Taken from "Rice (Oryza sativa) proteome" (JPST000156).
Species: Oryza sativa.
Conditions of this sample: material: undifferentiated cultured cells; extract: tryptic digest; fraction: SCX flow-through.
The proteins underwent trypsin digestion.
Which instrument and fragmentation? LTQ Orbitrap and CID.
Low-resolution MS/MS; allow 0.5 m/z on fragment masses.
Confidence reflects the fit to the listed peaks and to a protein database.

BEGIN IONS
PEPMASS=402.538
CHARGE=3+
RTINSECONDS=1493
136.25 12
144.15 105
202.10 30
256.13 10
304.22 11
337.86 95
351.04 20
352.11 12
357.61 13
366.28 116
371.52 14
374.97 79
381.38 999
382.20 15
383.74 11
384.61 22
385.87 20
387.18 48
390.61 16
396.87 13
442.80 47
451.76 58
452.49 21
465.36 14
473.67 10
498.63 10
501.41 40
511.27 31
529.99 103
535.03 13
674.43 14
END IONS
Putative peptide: M[+15.9949]GVEVYHNLK, confident
Modified residues: oxidation on M1
Formula: C53H84N14O16S
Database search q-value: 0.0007
Order not fixed by the main ion series: H7-K10
Identified fragments: 529.99 -> y9++ | 337.86 -> y5++ | 451.76 -> y7++ | 387.18 -> y6++ | 442.80 -> y7-H2O++ | 501.41 -> y8++ | 511.27 -> y4